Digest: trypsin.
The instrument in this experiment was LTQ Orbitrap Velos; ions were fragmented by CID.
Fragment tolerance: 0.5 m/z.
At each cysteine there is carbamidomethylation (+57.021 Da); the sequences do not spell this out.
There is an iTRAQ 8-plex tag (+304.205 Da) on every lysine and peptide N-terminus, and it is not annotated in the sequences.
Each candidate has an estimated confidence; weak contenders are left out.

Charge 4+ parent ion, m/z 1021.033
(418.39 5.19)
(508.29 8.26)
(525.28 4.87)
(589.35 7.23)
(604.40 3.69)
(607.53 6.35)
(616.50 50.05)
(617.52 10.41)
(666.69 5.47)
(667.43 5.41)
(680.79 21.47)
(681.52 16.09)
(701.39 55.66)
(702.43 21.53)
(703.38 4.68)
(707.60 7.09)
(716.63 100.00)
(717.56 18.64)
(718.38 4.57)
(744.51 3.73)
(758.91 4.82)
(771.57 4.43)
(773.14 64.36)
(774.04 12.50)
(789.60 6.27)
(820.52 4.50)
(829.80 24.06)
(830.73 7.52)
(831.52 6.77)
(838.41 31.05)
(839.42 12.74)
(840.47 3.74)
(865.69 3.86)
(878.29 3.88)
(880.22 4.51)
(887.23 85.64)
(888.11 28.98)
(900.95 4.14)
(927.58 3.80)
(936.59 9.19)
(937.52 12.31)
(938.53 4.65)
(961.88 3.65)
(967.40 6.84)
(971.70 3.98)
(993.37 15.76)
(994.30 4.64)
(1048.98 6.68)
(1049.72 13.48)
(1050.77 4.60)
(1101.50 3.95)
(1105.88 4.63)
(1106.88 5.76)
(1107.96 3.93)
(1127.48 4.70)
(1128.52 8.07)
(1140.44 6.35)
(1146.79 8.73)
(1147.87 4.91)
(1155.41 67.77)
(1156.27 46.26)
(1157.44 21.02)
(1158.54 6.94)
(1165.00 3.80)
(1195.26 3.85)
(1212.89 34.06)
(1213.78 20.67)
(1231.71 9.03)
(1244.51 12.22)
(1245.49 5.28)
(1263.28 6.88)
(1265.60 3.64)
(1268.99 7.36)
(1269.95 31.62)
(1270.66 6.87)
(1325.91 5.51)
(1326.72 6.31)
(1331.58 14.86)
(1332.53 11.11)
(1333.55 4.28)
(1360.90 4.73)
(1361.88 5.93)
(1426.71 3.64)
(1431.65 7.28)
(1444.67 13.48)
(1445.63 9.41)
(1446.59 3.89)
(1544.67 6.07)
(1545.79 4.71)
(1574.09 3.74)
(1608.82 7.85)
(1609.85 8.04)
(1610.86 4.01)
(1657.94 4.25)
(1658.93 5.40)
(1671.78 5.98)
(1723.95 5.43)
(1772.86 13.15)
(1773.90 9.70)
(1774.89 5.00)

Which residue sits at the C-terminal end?
Arginine, symbol R.

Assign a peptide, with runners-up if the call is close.
IRNTPETDEALIDPNILSLNILSSGYVHPAQDDR, secure, 99%

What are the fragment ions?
{"418.39": "b1", "508.29": "b6 2+", "604.40": "y5", "616.50": "b8 2+", "680.79": "b9 2+", "701.39": "y6", "702.43": "y6 isotope", "716.63": "b10 2+", "773.14": "b11 2+", "789.60": "b4", "829.80": "b12 2+", "838.41": "y7", "839.42": "y7 isotope", "887.23": "b13 2+", "936.59": "y17 2+", "937.52": "y8", "938.53": "y8 isotope", "993.37": "y18 2+", "1049.72": "y19 2+", "1155.41": "y21 2+", "1212.89": "y22 2+", "1231.71": "b8", "1244.51": "y11", "1245.49": "y11 isotope", "1325.91": "y24 2+", "1331.58": "y12", "1332.53": "y12 isotope", "1426.71": "y13-H2O", "1431.65": "b10", "1444.67": "y13", "1445.63": "y13 isotope", "1544.67": "b11", "1545.79": "b11 isotope", "1657.94": "b12", "1658.93": "b12 isotope", "1671.78": "y15", "1772.86": "b13", "1773.90": "b13 isotope"}

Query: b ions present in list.
b1, b4, b6, b8, b9, b10, b11, b12 and b13.

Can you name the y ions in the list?
y5, y6, y7, y8, y11, y12, y13, y15, y17, y18, y19, y21, y22 and y24.

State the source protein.
Kinesin-like protein KIF1A (Kif1a, F1M4A4, Rattus norvegicus), residues 1210 to 1243.

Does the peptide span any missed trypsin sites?
Number missed: 1, directly after R2.